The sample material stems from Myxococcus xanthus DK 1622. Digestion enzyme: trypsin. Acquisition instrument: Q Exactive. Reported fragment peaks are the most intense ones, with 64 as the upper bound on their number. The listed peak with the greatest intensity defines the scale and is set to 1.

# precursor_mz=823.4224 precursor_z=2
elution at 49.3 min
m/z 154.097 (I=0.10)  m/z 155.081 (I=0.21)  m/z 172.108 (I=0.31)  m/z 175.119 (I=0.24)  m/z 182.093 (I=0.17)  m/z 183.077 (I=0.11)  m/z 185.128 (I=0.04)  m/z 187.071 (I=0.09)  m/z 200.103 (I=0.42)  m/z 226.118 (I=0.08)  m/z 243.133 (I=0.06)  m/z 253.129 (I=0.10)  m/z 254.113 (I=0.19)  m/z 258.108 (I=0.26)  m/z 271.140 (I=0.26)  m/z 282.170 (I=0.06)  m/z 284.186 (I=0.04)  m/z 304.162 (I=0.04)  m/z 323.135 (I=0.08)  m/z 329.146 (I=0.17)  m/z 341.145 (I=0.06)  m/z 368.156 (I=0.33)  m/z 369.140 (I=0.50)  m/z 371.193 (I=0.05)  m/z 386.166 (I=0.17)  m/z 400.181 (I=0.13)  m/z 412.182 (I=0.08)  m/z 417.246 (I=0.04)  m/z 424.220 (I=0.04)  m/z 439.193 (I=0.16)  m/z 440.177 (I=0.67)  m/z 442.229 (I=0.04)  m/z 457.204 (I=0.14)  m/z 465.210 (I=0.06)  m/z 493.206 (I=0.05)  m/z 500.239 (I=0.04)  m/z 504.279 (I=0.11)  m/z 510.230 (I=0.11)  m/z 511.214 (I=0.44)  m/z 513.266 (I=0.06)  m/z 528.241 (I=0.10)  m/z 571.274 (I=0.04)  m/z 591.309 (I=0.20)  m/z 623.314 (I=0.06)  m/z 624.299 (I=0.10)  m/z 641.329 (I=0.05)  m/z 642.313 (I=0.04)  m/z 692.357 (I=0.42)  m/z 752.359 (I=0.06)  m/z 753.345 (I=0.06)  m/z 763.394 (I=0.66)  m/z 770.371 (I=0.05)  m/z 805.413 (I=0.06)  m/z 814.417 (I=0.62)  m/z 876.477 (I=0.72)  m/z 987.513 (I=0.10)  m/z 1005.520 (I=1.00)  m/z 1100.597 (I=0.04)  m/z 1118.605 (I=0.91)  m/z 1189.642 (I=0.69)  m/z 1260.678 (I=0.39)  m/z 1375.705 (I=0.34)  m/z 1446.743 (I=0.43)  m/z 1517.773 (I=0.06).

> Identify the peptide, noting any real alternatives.
* QAADAALELATSSLER 99%

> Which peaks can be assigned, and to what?
172.11 [a(2)]; 175.12 [y(1)]; 182.09 [b(2)-H2O]; 183.08 [b(2)-NH3]; 185.13 [AL internal]; 187.07 [AD internal]; 200.10 [b(2)]; 243.13 [LE internal]; 253.13 [b(3)-H2O]; 254.11 [b(3)-NH3]; 258.11 [AAD internal]; 271.14 [b(3)]; 304.16 [y(2)]; 329.15 [AADA internal]; 368.16 [b(4)-H2O]; 369.14 [b(4)-NH3]; 371.19 [DAAL internal]; 386.17 [b(4)]; 417.25 [y(3)]; 439.19 [b(5)-H2O]; 440.18 [b(5)-NH3]; 457.20 [b(5)]; 504.28 [y(4)]; 510.23 [b(6)-H2O]; 511.21 [b(6)-NH3]; 528.24 [b(6)]; 591.31 [y(5)]; 623.31 [b(7)-H2O]; 624.30 [b(7)-NH3]; 641.33 [b(7)]; 692.36 [y(6)]; 752.36 [b(8)-H2O]; 753.35 [b(8)-NH3]; 763.39 [y(7)]; 770.37 [b(8)]; 814.42 [parent-H2O(2+)]; 876.48 [y(8)]; 987.51 [y(9)-H2O]; 1005.52 [y(9)]; 1100.60 [y(10)-H2O]; 1118.61 [y(10)]; 1189.64 [y(11)]; 1260.68 [y(12)]; 1375.71 [y(13)]; 1446.74 [y(14)]; 1517.77 [y(15)]